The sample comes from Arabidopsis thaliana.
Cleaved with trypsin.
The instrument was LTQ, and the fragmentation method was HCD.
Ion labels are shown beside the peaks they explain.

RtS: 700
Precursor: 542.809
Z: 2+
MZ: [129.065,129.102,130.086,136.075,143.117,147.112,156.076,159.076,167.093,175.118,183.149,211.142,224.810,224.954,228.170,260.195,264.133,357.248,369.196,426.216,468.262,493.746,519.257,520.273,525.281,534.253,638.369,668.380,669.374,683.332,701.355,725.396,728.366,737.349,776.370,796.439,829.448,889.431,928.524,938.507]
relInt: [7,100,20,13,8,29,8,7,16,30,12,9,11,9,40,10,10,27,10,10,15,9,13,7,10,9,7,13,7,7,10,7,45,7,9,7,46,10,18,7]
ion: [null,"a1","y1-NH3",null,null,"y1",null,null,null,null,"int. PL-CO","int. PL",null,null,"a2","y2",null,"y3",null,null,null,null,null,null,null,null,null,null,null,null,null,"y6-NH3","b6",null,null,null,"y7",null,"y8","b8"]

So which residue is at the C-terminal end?
K, lysine.

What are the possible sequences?
1. [+57.0215]-VVSNRDPLK (confidence 90%)

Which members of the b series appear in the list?
b6 and b8.

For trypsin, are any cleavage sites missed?
1, namely after R5.

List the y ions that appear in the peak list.
y1, y2, y3, y7 and y8.

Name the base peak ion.
The signal at m/z 129.102 corresponds to a1, namely the first residue (V), charge 1+, minus CO.